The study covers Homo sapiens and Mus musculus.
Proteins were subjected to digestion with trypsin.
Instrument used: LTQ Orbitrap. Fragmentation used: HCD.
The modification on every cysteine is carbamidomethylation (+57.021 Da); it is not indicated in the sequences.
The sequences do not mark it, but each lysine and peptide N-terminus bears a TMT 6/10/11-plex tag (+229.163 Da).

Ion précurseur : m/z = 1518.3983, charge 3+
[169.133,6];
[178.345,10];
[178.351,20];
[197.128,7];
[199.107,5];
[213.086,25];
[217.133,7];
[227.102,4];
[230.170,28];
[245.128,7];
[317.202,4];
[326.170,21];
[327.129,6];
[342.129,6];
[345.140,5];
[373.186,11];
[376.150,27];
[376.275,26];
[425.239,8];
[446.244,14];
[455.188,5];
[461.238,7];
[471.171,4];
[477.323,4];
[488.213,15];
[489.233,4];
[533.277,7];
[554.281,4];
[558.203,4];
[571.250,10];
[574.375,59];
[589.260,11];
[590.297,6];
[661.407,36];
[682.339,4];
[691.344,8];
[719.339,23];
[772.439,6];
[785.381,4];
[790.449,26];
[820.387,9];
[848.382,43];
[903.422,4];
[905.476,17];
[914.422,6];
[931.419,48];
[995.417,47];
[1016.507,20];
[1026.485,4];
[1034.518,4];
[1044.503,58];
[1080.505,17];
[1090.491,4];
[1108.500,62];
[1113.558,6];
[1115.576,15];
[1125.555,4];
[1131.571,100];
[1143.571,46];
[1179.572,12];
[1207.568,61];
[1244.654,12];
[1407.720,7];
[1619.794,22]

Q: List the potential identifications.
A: SESGEEM[Oxidation]LVPFQDTPVEVEQNTELPDYLPEDESPTK, firm, 99%

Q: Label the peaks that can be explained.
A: 169.133 = internal-VP-CO; 197.128 = internal-VP; 199.107 = internal-TP; 213.086 = internal-PD; 217.133 = internal-PF-CO; 227.102 = internal-PE; 230.170 = cleaved tag; 245.128 = internal-PF; 317.202 = b1; 326.170 = internal-PVE; 327.129 = internal-QDT-H2O; 342.129 = internal-PED; 345.140 = internal-QDT; 373.186 = internal-PFQ; 376.150 = internal-PDY; 376.275 = y1; 425.239 = internal-PVEV; 446.244 = b2; 471.171 = internal-PEDE; 477.323 = y2; 488.213 = internal-PFQD; 489.233 = internal-EM[Oxidation]LV; 533.277 = b3; 554.281 = internal-PVEVE; 558.203 = internal-PEDES; 574.375 = y3; 589.260 = internal-PFQDT; 590.297 = b4; 661.407 = y4; 682.339 = internal-PVEVEQ; 691.344 = a5; 719.339 = b5; 772.439 = y5-H2O; 790.449 = y5; 820.387 = a6; 848.382 = b6; 905.476 = y6; 931.419 = b7-CH4SO; 995.417 = b7; 1016.507 = y7-H2O; 1034.518 = y7; 1044.503 = b8-CH4SO; 1080.505 = a8; 1090.491 = b8-H2O; 1108.500 = b8; 1113.558 = y8-H2O; 1131.571 = y8; 1143.571 = b9-CH4SO; 1179.572 = a9; 1207.568 = b9; 1244.654 = y9; 1407.720 = y10; 1619.794 = y12